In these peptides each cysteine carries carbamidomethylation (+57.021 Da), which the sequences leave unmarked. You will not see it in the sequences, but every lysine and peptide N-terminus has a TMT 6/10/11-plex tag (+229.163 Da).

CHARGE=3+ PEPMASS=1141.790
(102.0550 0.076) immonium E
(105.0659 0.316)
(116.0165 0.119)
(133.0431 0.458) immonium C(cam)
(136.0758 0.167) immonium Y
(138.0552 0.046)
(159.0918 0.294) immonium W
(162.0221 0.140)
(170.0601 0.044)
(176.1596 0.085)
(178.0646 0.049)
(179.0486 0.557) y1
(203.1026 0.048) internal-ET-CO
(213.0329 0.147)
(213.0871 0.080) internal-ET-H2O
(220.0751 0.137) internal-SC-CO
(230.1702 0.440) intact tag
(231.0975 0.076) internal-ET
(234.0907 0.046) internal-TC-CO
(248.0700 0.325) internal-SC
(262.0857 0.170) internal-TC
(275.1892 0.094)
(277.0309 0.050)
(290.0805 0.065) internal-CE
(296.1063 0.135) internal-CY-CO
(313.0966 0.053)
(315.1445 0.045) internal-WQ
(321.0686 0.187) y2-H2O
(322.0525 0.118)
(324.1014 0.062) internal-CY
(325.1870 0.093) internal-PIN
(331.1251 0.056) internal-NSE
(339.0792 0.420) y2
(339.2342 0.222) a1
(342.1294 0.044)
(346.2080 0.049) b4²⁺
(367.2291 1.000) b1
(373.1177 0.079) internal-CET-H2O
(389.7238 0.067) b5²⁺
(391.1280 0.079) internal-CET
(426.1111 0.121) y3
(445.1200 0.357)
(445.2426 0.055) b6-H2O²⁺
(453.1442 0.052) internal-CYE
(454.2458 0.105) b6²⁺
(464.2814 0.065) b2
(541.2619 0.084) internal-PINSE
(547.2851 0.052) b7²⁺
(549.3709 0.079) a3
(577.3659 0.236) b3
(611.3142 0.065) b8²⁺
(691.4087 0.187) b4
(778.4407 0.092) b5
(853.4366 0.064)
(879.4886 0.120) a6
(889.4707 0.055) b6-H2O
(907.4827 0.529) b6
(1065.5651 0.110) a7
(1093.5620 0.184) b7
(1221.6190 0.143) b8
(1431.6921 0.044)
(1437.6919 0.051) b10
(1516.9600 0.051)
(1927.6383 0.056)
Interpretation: HPINSEWQTDNCETCTCYETEISCC [99%]
Molecular formula: C135[13C]4H208N37[15N]O53S5 | Monoisotopic mass: 3422.3457 Da | Explained intensity: 81% | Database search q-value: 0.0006 | Protein: Beta-microseminoprotein (MSMB, P08118) | Residues: 46-70 | Measured neutral mass: 3422.348 Da | Termini: one end was not made by the enzyme | Residues the ladder does not order: T9-D10, N11-I22

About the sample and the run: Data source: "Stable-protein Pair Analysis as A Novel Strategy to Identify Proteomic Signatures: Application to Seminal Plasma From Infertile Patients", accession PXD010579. Organism of origin: Homo sapiens. Experimental condition: material: seminal plasma. Digested with trypsin. For these measurements the instrument was LTQ Orbitrap Velos and fragmentation was done by HCD.